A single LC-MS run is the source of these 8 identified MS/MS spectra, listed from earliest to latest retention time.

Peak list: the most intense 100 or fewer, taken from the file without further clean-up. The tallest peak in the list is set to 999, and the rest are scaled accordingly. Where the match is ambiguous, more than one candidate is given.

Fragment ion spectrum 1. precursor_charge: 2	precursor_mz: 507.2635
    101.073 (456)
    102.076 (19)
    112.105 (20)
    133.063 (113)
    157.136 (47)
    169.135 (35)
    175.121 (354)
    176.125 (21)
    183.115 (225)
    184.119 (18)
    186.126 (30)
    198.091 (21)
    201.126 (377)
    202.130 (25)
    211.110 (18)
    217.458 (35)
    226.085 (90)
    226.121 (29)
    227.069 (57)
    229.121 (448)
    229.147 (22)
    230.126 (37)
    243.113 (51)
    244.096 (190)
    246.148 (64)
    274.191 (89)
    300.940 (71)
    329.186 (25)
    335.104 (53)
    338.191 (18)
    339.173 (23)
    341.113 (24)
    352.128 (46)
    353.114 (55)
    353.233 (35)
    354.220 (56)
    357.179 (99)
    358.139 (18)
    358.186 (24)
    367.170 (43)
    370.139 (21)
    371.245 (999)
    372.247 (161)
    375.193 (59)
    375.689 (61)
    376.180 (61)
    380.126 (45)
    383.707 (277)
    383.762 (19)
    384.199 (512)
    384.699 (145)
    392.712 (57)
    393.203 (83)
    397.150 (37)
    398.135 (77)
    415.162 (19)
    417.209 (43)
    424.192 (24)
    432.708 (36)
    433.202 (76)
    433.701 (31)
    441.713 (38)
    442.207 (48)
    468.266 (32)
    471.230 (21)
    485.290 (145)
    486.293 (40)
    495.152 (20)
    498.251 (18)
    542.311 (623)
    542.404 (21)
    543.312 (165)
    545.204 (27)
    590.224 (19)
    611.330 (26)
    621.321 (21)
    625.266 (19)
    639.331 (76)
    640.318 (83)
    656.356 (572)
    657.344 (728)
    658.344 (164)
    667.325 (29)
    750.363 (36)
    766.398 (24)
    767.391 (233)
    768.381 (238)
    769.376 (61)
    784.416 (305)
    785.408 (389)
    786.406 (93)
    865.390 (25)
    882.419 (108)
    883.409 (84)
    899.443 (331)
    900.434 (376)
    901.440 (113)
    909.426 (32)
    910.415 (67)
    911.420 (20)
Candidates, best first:
#1 LDQN[Deamidated]GNPVR	85%
#2 LDQNGNPVR at M+1	10%
The extra dalton could be deamidation or an isotope peak.
Chemical formula: C41H68N14O16 | Precursor mass error: +18.4 ppm | Share of listed intensity explained: 54%
What each peak is under the best match: 101.07: imm Q; 102.08: imm Q isotope; 175.12: y1; 176.13: y1 isotope; 201.13: a2; 202.13: a2 isotope; 211.11: b2-H2O; 229.12: b2; 230.13: b2 isotope; 244.10: int DQ; 274.19: y2; 329.19: a3; 339.17: b3-H2O; 353.23: y3-H2O; 354.22: y3-NH3; 357.18: b3; 358.19: b3 isotope; 371.25: y3; 372.25: y3 isotope; 393.20: y7++; 415.16: int QN[Deamidated]GN; 441.71: y8-H2O++; 442.21: y8-NH3++; 468.27: y4-NH3; 485.29: y4; 486.29: y4 isotope; 498.25: parent-H2O++; 542.31: y5; 543.31: y5 isotope; 625.27: b6-H2O; 640.32: y6-NH3; 657.34: y6; 658.34: y6 isotope; 882.42: y8-H2O; 883.41: y8-NH3; 900.43: y8; 901.44: y8 isotope

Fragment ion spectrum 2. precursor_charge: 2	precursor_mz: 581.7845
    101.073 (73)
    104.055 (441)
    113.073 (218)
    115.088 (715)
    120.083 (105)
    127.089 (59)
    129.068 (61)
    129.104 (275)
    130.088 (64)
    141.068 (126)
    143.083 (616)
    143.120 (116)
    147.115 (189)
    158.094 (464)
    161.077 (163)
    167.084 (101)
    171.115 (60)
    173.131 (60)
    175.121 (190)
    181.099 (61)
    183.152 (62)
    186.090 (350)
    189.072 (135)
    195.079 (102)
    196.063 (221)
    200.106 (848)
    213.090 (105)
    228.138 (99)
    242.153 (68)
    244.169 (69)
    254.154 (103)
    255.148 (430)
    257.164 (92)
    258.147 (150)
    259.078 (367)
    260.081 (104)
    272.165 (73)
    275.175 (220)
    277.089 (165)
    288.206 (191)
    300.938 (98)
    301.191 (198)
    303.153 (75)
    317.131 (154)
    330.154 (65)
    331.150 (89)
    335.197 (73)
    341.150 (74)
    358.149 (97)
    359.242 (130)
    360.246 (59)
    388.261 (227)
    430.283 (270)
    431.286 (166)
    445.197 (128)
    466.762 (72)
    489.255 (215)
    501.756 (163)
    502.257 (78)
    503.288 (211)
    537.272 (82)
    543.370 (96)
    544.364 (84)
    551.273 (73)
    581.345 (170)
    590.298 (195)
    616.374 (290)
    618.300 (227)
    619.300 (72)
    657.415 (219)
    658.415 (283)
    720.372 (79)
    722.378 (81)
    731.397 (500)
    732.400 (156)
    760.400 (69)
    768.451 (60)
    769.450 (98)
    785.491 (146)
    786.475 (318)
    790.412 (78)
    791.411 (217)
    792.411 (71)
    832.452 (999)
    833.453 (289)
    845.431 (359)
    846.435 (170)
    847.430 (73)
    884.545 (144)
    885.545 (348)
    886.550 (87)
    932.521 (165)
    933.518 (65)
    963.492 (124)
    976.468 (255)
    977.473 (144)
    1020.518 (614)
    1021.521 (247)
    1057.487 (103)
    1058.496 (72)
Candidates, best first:
#1 NAMNIEGMGPK at M+1	99%
Chemical formula: C47H80N14O16S2 | Share of listed intensity explained: 20%
What each peak is: 104.06: imm M; 129.10: y1-H2O; 130.09: y1-NH3; 147.12: y1; 158.09: a2; 186.09: b2; 244.17: y2; 301.19: y3; 317.13: b3; 489.26: y5; 618.30: y6; 619.30: y6 isotope; 845.43: y8; 846.44: y8 isotope; 976.47: y9; 977.47: y9 isotope

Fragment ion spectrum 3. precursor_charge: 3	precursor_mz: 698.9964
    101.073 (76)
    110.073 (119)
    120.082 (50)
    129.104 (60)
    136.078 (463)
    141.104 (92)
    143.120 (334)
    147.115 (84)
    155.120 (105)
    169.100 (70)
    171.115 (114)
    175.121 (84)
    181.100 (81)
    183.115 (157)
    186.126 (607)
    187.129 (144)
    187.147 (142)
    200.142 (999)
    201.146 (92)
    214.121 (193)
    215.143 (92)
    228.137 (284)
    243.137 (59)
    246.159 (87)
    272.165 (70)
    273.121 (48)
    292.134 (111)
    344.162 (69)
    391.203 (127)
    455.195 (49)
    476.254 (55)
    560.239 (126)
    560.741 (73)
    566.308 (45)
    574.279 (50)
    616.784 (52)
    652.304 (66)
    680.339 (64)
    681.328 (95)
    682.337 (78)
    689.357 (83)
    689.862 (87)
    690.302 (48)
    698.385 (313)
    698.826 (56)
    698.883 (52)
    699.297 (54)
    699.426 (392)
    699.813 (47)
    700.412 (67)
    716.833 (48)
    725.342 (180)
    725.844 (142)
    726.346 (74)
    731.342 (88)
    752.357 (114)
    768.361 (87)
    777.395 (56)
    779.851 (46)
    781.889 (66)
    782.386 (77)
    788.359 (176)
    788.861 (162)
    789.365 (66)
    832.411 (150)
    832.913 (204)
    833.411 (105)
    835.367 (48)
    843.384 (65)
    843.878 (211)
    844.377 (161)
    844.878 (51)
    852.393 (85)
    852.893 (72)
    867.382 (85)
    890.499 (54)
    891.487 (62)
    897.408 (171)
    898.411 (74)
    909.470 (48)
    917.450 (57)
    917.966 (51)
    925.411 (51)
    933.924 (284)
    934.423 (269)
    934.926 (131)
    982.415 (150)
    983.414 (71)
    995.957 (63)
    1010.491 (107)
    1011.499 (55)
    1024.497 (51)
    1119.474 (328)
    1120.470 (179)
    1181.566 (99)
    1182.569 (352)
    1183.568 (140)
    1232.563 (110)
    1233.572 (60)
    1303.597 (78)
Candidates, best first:
#1 NLYQNSAAIHDDNWNYR at M+1	99%
Chemical formula: C91H128N28O30 | Share of listed intensity explained: 46%
What each peak is: 101.07: imm Q; 110.07: imm H; 136.08: imm Y; 175.12: y1; 200.14: a2; 201.15: a2 isotope; 228.14: b2; 273.12: int NSA; 292.13: int YQ; 344.16: int NSAA; 391.20: b3; 560.24: y8++; 560.74: y8++ isotope; 616.78: y9++; 652.30: y10++; 731.34: y12++; 752.36: y5; 779.85: y13-NH3++; 788.36: y13++; 788.86: y13++ isotope; 789.37: y13++ 2nd isotope; 843.38: y14-H2O++; 843.88: y14-NH3++; 844.38: y14-NH3++ isotope; 844.88: y14-NH3++ 2nd isotope; 852.39: y14++; 852.89: y14++ isotope; 867.38: y6; 925.41: y15-NH3++; 933.92: y15++; 934.42: y15++ isotope; 934.93: y15++ 2nd isotope; 982.42: y7; 983.41: y7 isotope; 1119.47: y8; 1120.47: y8 isotope; 1232.56: y9; 1233.57: y9 isotope; 1303.60: y10

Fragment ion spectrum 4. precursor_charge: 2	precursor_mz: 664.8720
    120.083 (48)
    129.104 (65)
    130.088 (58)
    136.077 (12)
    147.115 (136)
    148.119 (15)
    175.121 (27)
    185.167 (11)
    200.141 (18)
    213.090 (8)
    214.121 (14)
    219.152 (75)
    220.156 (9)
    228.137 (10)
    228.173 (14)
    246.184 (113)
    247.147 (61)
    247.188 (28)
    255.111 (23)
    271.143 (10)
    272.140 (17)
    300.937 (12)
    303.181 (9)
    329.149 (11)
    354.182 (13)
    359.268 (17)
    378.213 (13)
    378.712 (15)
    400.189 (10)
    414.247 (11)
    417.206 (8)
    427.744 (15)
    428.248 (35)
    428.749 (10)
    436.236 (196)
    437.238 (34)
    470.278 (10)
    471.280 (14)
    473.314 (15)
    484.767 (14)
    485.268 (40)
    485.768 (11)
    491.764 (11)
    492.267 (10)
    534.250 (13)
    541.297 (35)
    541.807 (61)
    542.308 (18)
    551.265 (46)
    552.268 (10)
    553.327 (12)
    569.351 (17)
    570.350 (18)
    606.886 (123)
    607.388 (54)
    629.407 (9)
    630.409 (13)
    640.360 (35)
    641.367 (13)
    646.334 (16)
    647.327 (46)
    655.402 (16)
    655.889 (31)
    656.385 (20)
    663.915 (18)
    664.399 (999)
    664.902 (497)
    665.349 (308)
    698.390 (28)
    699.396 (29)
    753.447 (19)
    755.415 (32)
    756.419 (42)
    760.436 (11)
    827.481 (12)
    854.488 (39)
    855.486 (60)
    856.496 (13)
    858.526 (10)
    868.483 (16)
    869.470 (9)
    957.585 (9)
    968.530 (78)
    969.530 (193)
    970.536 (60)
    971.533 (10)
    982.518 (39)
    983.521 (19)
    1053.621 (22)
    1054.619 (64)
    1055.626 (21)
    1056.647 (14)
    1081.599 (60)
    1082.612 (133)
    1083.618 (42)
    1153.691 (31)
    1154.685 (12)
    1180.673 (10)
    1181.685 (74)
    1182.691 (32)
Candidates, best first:
#1 FVVNDISHLQR at M+1	90%
Chemical formula: C59H94N18O17 | Share of listed intensity explained: 10%
What each peak is: 120.08: imm F; 175.12: y1; 219.15: a2; 220.16: a2 isotope; 247.15: b2; 303.18: y2; 491.76: y8++; 492.27: y8++ isotope; 541.30: y9++; 553.33: y4; 640.36: y5; 641.37: y5 isotope; 753.45: y6; 868.48: y7; 982.52: y8; 983.52: y8 isotope; 1081.60: y9

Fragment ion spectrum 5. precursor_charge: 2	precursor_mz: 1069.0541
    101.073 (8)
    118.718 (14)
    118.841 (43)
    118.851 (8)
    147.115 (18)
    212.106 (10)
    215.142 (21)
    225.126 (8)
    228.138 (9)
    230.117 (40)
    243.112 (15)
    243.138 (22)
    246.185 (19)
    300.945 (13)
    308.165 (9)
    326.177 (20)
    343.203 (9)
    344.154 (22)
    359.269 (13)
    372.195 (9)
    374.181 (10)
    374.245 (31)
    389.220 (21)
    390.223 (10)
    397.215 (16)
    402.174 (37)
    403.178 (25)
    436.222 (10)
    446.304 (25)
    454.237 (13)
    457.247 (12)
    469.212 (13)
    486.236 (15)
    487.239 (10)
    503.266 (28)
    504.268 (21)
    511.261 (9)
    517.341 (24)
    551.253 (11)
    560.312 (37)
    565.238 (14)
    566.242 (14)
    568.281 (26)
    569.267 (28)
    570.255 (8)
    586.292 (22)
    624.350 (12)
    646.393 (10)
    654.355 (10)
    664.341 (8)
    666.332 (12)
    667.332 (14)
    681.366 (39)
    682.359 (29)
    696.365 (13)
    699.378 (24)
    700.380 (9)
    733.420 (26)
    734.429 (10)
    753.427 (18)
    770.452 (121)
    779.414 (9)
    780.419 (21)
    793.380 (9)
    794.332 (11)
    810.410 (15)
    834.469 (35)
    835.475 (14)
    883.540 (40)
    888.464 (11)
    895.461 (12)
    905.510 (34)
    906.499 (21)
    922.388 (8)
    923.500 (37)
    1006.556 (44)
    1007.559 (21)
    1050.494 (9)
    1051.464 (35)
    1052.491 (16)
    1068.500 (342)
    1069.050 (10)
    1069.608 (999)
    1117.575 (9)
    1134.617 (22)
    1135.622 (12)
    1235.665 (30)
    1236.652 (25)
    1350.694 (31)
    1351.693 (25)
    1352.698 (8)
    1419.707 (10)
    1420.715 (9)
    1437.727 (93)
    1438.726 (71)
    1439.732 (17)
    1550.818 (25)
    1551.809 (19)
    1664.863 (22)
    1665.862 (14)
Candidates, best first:
#1 ELTQNLSDTQTATSEASLVK at M+1	99%
Chemical formula: C88H150N24O37 | Share of listed intensity explained: 31%
What each peak is: 101.07: imm Q; 147.12: y1; 212.11: int TQ-H2O; 215.14: a2; 225.13: b2-H2O; 228.14: int NL; 230.12: int TQ; 243.11: int QN; 243.14: b2; 246.19: y2; 326.18: b3-H2O; 343.20: int LTQ; 359.27: y3; 446.30: y4; 454.24: b4-H2O; 457.25: int LTQN; 517.34: y5; 568.28: b5-H2O; 569.27: b5-NH3; 586.29: b5; 667.33: y13-NH3++; 681.37: b6-H2O; 699.38: b6; 700.38: b6 isotope; 733.42: y7; 734.43: y7 isotope; 834.47: y8; 835.48: y8 isotope; 905.51: y9; 1006.56: y10; 1007.56: y10 isotope; 1134.62: y11; 1135.62: y11 isotope; 1235.67: y12; 1350.69: y13; 1351.69: y13 isotope; 1352.70: y13 2nd isotope; 1419.71: y14-H2O; 1420.72: y14-H2O isotope; 1437.73: y14; 1438.73: y14 isotope; 1439.73: y14 2nd isotope; 1550.82: y15; 1551.81: y15 isotope; 1664.86: y16; 1665.86: y16 isotope

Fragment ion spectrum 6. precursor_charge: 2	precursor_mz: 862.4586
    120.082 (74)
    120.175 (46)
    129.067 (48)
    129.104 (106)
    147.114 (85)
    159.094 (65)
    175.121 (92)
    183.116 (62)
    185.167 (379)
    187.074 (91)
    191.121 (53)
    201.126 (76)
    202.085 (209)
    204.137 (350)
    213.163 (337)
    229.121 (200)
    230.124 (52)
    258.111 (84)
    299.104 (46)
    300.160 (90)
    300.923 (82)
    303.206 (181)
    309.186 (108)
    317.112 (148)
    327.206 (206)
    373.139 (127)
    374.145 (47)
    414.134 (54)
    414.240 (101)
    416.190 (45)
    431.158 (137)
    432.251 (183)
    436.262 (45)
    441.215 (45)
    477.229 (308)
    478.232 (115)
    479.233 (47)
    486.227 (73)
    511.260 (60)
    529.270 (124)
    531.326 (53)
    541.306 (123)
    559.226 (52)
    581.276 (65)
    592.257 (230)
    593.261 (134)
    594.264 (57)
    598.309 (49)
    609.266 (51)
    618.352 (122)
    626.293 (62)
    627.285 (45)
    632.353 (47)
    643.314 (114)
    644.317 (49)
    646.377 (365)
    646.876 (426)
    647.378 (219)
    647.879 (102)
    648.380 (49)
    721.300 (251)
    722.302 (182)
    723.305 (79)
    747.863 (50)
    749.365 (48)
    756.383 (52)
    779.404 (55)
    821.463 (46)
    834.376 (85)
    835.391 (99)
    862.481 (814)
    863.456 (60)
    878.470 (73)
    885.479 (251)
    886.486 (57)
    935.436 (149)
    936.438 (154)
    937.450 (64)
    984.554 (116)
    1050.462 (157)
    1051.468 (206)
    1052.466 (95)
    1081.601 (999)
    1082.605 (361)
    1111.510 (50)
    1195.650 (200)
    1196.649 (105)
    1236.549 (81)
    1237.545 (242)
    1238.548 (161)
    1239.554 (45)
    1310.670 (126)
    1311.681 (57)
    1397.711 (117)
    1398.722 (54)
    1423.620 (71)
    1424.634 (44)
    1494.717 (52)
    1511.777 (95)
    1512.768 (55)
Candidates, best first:
#1 IVNSDNPVD[Dehydrated]GISVEVGK	85%
#2 none of these	15%
Chemical formula: C74H122N20O27 | Precursor mass error: +13.8 ppm | Share of listed intensity explained: 46%
What each peak is: 129.10: y1-H2O; 147.11: y1; 183.12: int IS-H2O; 185.17: a2; 201.13: int IS; 202.09: int NS; 204.14: y2; 213.16: b2; 229.12: int VE; 230.12: int VE isotope; 299.10: int NSD-H2O; 303.21: y3; 317.11: int NSD; 327.21: b3; 414.24: b4; 431.16: int NSDN; 432.25: y4; 511.26: b5-H2O; 529.27: b5; 531.33: y5; 541.31: y11++; 618.35: y6; 626.29: b6-NH3; 643.31: b6; 644.32: b6 isotope; 747.86: y15-NH3++; 756.38: y15++; 885.48: y9; 886.49: y9 isotope; 984.55: y10; 1081.60: y11; 1082.61: y11 isotope; 1195.65: y12; 1196.65: y12 isotope; 1310.67: y13; 1311.68: y13 isotope; 1397.71: y14; 1398.72: y14 isotope; 1494.72: y15-NH3

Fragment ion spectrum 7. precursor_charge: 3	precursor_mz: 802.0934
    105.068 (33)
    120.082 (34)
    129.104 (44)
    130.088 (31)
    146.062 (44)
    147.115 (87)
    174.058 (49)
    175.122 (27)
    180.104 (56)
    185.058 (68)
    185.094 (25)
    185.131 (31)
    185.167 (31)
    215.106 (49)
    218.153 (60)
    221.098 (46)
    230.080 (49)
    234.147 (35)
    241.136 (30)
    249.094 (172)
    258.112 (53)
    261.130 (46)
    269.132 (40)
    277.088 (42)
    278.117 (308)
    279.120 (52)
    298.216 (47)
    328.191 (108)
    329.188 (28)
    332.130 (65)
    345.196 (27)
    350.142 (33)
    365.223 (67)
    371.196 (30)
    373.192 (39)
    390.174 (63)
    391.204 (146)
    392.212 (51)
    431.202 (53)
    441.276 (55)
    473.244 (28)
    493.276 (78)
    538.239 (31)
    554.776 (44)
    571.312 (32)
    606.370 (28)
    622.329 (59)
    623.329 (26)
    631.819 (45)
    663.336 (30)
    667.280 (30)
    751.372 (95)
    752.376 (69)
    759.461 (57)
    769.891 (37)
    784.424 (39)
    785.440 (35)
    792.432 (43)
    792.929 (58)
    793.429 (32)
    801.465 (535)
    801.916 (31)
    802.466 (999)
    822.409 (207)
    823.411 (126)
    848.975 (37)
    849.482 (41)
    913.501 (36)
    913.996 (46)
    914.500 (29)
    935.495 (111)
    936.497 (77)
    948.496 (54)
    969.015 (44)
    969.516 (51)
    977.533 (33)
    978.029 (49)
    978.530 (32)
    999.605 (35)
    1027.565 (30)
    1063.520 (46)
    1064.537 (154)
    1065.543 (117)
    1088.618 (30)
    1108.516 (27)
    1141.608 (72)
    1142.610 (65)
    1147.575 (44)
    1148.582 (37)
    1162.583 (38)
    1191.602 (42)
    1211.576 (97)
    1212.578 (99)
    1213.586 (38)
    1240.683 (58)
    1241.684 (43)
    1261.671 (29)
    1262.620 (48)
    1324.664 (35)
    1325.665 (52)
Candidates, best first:
#1 M[Oxidation]TTVQELTEIVGNNHIITSASK at M+2	90%
Chemical formula: C101H172N28O37S | Share of listed intensity explained: 20%
What each peak is: 129.10: y1-H2O; 130.09: y1-NH3; 147.12: y1; 185.09: b2-CH4SO; 221.10: a2; 234.15: y2; 249.09: b2; 332.13: b3-H2O; 350.14: b3; 431.20: b4-H2O; 571.31: y11++; 792.43: y15++; 792.93: y15++ isotope; 793.43: y15++ 2nd isotope; 848.98: y16++; 849.48: y16++ isotope; 913.50: y17++; 914.00: y17++ isotope; 914.50: y17++ 2nd isotope; 969.02: y18-NH3++; 969.52: y18-NH3++ isotope; 977.53: y18++; 978.03: y18++ isotope; 978.53: y18++ 2nd isotope; 1141.61: y11; 1142.61: y11 isotope; 1162.58: b10; 1240.68: y12; 1241.68: y12 isotope

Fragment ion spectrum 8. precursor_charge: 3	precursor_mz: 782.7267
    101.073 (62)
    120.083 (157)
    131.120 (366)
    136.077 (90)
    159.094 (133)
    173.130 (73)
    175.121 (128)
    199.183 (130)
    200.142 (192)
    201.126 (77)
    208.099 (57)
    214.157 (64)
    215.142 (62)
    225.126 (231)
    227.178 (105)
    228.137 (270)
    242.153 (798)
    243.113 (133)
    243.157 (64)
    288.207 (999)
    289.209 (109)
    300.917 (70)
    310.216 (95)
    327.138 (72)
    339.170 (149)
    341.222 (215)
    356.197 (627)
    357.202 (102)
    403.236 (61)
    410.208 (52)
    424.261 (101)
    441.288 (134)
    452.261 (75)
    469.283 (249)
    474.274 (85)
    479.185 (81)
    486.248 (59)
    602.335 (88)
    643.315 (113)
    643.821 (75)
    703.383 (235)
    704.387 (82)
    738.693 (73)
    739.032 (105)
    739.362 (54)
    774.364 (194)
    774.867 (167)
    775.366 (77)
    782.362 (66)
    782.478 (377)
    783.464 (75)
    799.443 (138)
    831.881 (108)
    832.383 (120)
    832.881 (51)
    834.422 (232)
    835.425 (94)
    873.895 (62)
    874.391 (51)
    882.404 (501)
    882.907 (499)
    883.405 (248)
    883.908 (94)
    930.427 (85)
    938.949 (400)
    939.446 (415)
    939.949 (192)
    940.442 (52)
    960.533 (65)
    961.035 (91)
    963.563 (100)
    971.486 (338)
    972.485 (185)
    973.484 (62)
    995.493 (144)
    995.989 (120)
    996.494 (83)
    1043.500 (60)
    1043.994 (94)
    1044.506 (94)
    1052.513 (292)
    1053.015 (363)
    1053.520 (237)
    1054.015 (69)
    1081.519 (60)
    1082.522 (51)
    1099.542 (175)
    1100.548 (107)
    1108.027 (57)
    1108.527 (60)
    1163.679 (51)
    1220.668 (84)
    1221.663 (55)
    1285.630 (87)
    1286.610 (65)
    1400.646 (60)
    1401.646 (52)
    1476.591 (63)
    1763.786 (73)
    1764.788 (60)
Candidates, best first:
#1 IQNLITDFDWQHMTQADLR at M+1	99%
Chemical formula: C103H157N29O32S | Share of listed intensity explained: 82%
What each peak is: 101.07: imm Q; 120.08: imm F; 159.09: imm W; 175.12: y1; 199.18: int LI-CO; 200.14: int NL-CO; 214.16: a2; 215.14: int IT; 225.13: b2-NH3; 227.18: int LI; 228.14: int NL; 242.15: b2; 243.11: int QN; 243.16: b2 isotope; 288.21: y2; 289.21: y2 isotope; 339.17: b3-NH3; 341.22: int NLI; 356.20: b3; 357.20: b3 isotope; 403.24: y3; 441.29: a4; 452.26: b4-NH3; 469.28: b4; 474.27: y4; 479.19: int TDFD; 486.25: y8++; 602.34: y5; 643.32: y10++; 643.82: y10++ isotope; 703.38: y6; 704.39: y6 isotope; 774.36: y12++; 774.87: y12++ isotope; 775.37: y12++ 2nd isotope; 831.88: y13++; 832.38: y13++ isotope; 832.88: y13++ 2nd isotope; 834.42: y7; 835.43: y7 isotope; 873.90: y14-NH3++; 874.39: y14-NH3++ isotope; 882.40: y14++; 882.91: y14++ isotope; 883.41: y14++ 2nd isotope; 883.91: y14++ 3rd isotope; 930.43: y15-NH3++; 938.95: y15++; 939.45: y15++ isotope; 939.95: y15++ 2nd isotope; 940.44: y15++ 3rd isotope; 971.49: y8; 972.49: y8 isotope; 973.48: y8 2nd isotope; 995.49: y16++; 995.99: y16++ isotope; 996.49: y16++ 2nd isotope; 1043.99: y17-NH3++; 1052.51: y17++; 1053.02: y17++ isotope; 1053.52: y17++ 2nd isotope; 1054.02: y17++ 3rd isotope; 1081.52: y9-H2O; 1082.52: y9-H2O isotope; 1099.54: y9; 1100.55: y9 isotope; 1108.03: y18-NH3++; 1108.53: y18-NH3++ isotope; 1285.63: y10; 1400.65: y11; 1401.65: y11 isotope; 1763.79: y14; 1764.79: y14 isotope

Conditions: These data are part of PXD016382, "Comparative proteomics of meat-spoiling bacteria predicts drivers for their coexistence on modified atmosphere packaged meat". The sample: material: bacterial cells; medium: meat simulation medium; time: exponential growth phase. The peptides come from proteins digested with trypsin. Which instrument and fragmentation? Q Exactive HF-X and HCD.